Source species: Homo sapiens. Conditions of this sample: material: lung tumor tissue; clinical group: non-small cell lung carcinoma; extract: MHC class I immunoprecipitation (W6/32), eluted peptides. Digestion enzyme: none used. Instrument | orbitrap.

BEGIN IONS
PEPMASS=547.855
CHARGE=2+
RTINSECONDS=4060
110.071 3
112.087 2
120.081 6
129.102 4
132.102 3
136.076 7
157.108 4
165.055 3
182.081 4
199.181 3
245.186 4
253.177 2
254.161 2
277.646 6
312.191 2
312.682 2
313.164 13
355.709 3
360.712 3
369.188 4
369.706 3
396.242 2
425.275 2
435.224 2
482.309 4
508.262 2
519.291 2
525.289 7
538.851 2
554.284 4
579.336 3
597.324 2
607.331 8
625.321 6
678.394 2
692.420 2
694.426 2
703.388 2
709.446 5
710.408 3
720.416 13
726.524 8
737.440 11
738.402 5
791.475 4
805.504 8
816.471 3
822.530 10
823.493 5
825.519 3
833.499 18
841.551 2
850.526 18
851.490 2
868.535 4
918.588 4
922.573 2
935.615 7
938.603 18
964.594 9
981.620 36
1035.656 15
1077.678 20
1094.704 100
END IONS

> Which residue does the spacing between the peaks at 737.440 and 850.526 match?
That is a gap of 113.086, so it matches leucine or isoleucine (L/I) (residue mass 113.084).

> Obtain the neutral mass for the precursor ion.
Multiplying (m/z − 1.00728) by 2 gives a neutral mass of 1093.695 Da.

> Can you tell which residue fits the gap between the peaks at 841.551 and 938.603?
The peaks are 97.052 apart, matching proline (P) with residue mass 97.053.

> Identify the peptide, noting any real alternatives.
{"RPDRVLLIL": "99%"}

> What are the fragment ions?
112.087 Imm-R-NH3, 132.102 y1, 245.186 y2, 254.161 b2, 312.682 b5^2+, 360.712 b6-NH3^2+, 369.188 b3, 482.309 b8^2+, 508.262 b4-NH3, 525.289 b4, 538.851 precursor-H2O^2+, 607.331 b5-NH3, 694.426 internal-PDRVLL, 709.446 a6, 720.416 b6-NH3, 726.524 y6, 737.440 b6, 822.530 a7, 833.499 b7-NH3, 841.551 y7, 850.526 b7, 938.603 y8, 1094.704 precursor

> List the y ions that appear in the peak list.
y1, y2, y6, y7 and y8.

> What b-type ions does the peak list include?
b2, b3, b4, b5, b6, b7 and b8.

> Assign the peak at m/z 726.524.
The peak at m/z 726.524 is assigned to y6, which represents the last 6 residues (RVLLIL), charge 1+.